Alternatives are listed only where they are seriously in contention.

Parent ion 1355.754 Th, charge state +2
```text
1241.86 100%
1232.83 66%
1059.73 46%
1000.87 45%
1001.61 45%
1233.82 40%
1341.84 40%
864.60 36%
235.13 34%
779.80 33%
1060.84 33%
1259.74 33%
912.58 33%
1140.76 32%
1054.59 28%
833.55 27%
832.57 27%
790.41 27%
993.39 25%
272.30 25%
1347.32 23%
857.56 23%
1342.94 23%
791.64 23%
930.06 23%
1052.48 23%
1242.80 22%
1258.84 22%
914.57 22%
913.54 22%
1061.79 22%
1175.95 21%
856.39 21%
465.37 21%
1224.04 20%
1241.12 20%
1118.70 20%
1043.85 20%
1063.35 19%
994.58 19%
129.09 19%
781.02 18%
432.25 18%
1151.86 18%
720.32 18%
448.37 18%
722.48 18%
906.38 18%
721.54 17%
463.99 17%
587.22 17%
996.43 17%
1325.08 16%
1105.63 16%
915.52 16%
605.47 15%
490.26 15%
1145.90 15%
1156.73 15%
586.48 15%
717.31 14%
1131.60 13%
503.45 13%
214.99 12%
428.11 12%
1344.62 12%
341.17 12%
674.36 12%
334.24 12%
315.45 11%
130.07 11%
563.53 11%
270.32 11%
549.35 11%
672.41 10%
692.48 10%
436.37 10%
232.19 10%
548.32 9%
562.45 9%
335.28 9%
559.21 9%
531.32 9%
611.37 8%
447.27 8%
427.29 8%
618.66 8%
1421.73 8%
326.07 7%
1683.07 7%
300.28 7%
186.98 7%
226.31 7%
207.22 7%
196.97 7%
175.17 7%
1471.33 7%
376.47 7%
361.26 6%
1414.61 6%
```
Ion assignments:
m/z 1241.86: y12
m/z 790.41: b7
m/z 1242.80: y12 M+1
m/z 1241.12: y24(2+)
m/z 1118.70: b11
m/z 129.09: y1-H2O
m/z 432.25: y4
m/z 717.31: y7
m/z 503.45: y5
m/z 563.53: b5
m/z 436.37: a4
m/z 447.27: b4-NH3
m/z 361.26: y3
Peptide: TKPHVNIGTIGHVDHGKTTLTAAITK
Confidence: probable
Intensity explained: 15%
Bonds covered: 9 of 25
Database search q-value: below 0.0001
From protein: Elongation factor Tu (tuf, A0QS98)
Location: 9-34
Protein's organism: Mycolicibacterium smegmatis
Observed mass: 2709.493 Da
Order taken from the database: T1-K2, P3-V5, N6-I7, G8-G11, H12-D14, H15-T19, L20-T21, I24-K26

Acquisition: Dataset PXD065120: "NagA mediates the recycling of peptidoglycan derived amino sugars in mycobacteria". Species: Mycolicibacterium smegmatis. Sample conditions: material: whole cells; medium: Middlebrook 7H9; time: mid-exponential phase (OD600 0.8); genotype: wild type. The protein sample was treated with trypsin for digestion. The spectra were recorded on Orbitrap Fusion. MS2 resolution: low (0.5 m/z tolerance).